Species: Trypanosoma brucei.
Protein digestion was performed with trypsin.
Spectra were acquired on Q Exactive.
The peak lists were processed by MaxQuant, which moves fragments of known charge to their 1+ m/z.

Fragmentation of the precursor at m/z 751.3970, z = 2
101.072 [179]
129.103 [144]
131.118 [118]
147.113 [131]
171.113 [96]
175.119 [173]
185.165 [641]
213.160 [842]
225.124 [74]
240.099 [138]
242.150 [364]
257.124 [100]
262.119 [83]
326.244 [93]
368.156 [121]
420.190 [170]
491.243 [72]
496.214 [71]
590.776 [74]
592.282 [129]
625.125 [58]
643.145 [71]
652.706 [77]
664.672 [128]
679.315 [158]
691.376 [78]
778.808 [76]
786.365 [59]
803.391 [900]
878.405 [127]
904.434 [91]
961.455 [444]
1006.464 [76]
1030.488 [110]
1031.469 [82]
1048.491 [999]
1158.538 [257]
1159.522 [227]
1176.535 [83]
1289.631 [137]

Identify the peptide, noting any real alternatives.
IVLQSGTPNTNTEK - firm

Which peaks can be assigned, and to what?
147.113 y1 +K | 491.243 y4 +NTE | 803.391 y7 +PNT | 904.434 y8 +T | 961.455 y9 +G | 1048.491 y10 +S | 1176.535 y11 +Q | 1289.631 y12 +L | 213.160 b2 +IV | 326.244 b3 +L | 129.103 y1-H2O | 786.365 y7-NH3 | 1030.488 y10-H2O | 1031.469 y10-NH3 | 1158.538 y11-H2O | 1159.522 y11-NH3 | 185.165 a2 | 242.150 int LQ | 101.072 immonium Q